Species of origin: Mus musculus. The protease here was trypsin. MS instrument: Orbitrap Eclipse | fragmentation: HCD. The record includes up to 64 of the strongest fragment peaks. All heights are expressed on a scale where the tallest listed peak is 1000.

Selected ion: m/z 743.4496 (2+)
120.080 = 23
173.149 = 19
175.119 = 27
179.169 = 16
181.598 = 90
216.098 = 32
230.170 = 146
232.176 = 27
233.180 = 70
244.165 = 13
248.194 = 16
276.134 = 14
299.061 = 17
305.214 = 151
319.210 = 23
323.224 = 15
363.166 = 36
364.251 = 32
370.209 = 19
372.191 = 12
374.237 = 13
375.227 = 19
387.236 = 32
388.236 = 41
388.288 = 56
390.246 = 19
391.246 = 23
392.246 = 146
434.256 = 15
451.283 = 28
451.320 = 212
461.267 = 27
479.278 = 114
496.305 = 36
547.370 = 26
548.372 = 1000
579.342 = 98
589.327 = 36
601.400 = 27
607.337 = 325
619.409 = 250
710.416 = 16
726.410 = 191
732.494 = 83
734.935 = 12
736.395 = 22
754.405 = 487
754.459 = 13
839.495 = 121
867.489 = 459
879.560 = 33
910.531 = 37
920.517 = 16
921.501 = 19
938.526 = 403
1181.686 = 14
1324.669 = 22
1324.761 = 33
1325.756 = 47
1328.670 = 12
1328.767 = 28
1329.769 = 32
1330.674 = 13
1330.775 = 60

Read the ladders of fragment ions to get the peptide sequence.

Precursor m/z = 743.4496, charge = 2+, neutral mass = 1484.885 Da.

y series, read from the C-terminus, starting from water plus a proton (19.018):
y1 451.320: +432.302 = K(+304.21)
y2 548.372: +97.052 = P
y3 619.409: +71.037 = A
y4 732.494: +113.085 = L/I
y5 879.560: +147.066 = F
From the last y ion to the intact peptide (MH+): 606.33 = a stretch of undetermined residues

Start at 1.007 (a proton) and follow the b series from the N-terminus:
b1 392.246: +391.239 = S with the terminal +304.21
b2 479.278: +87.032 = S
b3 607.337: +128.059 = Q
b4 754.405: +147.068 = F
b5 867.489: +113.084 = L/I
b6 938.526: +71.037 = A
What is left from the last b ion to MH+ less water: 529.36 = a mass that would fit K(+304.21) + P

The matched peptide reads (tmtpro)-SSQFLAPK(tmtpro) and has a calculated mass of 1484.885 Da. The masses do not tell L from I, so that choice is not read from the ladders.

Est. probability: 0.99
Interpreted peaks: y2 at 548.37; b4 at 754.41; b5 at 867.49; b6 at 938.53; b3 at 607.34; y3 at 619.41; y1 at 451.32; a4 at 726.41; cleaved tag at 305.21; b1 at 392.25; a5 at 839.50; b2 at 479.28; a3 at 579.34; y4 at 732.49; a6 at 910.53; int(SQF) at 363.17; b3-H2O at 589.33; y5 at 879.56; a1 at 364.25; int(SQ) at 216.10; a2 at 451.28; y3-H2O at 601.40; b2-H2O at 461.27; imm. F at 120.08; b4-H2O at 736.40; b6-NH3 at 921.50; b6-H2O at 920.52; int(QF) at 276.13; precursor-NH3^2 at 734.94